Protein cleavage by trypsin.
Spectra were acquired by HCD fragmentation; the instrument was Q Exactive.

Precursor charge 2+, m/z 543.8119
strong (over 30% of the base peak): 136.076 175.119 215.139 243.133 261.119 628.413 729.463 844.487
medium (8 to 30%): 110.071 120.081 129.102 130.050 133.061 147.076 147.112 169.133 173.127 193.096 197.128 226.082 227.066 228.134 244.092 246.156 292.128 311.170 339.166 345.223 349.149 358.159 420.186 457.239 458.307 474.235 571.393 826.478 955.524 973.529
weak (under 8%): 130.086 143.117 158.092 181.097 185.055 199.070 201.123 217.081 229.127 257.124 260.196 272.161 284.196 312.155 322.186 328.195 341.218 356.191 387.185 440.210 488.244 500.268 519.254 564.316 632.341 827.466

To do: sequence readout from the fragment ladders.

Precursor m/z = 543.8119, charge = 2+, neutral mass = 1085.609 Da.

y series, read from the C-terminus, starting from water plus a proton (19.018):
y1 175.119: +156.101 = R
y2 246.156: +71.037 = A
y3 345.223: +99.067 = V
y4 458.307: +113.084 = L/I
y5 571.393: +113.086 = L/I
y6 628.413: +57.020 = G
y7 729.463: +101.050 = T
y8 844.487: +115.024 = D
y9 973.529: +129.042 = E
Last y ion to MH+: 113.09 = L/I

For the b series, read from the N-terminus and start from a proton (1.007):
b2 243.133: +242.126 = tentatively E + L/I, or K + N, order unknown
b3 358.159: +115.026 = D

Spectrum assigned to LEDTGLLVAR (calc. 1085.608 Da). The ladders do not distinguish L from I.

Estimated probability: 0.99
Peak assignments:
- 175.119: y1
- 246.156: y2
- 345.223: y3
- 458.307: y4
- 571.393: y5
- 628.413: y6
- 729.463: y7
- 844.487: y8
- 973.529: y9
- 243.133: b2
- 358.159: b3
- 158.092: y1-NH3
- 229.127: y2-NH3
- 328.195: y3-NH3
- 826.478: y8-H2O
- 827.466: y8-NH3
- 955.524: y9-H2O
- 215.139: a2
- 199.070: internal DT-H2O
- 217.081: internal DT
- 272.161: internal TGL
- 284.196: internal GLL
- 387.185: internal DTGL